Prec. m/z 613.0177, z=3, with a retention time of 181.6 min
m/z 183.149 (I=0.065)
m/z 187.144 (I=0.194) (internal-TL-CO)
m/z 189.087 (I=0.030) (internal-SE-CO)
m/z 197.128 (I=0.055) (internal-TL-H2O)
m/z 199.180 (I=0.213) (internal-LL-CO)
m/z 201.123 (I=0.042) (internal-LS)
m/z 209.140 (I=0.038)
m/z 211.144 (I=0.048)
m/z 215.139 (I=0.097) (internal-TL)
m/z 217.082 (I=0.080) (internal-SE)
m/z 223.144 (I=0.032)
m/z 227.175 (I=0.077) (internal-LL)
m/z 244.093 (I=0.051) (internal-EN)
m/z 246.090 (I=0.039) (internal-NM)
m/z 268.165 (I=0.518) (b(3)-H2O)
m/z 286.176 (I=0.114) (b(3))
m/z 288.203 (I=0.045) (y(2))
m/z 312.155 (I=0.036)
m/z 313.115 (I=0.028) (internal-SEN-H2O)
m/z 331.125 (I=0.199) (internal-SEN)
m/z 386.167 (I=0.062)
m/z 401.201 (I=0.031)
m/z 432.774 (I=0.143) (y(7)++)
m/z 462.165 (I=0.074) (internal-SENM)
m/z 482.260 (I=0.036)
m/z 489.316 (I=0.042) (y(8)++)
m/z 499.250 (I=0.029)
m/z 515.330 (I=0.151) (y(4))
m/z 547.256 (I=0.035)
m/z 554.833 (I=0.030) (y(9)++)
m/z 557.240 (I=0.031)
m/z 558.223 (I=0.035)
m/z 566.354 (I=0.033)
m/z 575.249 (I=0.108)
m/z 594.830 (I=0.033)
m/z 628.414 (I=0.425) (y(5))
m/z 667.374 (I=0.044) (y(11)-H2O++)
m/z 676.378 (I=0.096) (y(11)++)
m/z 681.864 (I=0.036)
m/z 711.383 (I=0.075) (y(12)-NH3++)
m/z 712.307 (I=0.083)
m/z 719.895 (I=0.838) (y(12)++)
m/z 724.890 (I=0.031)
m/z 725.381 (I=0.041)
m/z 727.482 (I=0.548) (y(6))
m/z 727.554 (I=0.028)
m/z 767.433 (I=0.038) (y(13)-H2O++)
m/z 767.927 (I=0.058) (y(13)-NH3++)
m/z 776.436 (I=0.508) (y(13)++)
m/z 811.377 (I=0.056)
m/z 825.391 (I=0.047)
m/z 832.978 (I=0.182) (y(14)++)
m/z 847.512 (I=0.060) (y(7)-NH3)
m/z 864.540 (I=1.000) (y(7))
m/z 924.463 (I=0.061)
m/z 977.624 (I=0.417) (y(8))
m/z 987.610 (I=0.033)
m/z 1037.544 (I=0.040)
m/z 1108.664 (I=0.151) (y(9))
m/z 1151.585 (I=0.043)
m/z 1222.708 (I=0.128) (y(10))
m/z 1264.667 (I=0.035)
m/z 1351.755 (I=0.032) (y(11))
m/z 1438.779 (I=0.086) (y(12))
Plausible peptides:
#1 ATLLSENMLHVINLLR - 99%
Modified residues: none; Molecular formula: C81H141N23O23S; Monoisotopic mass: 1836.0291 Da; Intensity explained: 85%; Bonds covered: 12 of 15; From protein: magnesium chelatase (bchH-1, Q8KB39); Protein's organism: Chlorobaculum tepidum; Neutral mass: 1836.031 Da

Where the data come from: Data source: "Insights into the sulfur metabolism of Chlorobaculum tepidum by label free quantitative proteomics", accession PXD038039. organism=Chlorobaculum tepidum TLS. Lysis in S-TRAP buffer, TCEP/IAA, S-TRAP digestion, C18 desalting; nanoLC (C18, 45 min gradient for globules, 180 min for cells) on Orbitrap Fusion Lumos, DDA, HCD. Sample details: material: whole cell lysate; time: 20 hours post incubation. Cleavage enzyme: trypsin. Tandem mass spectra were obtained by HCD.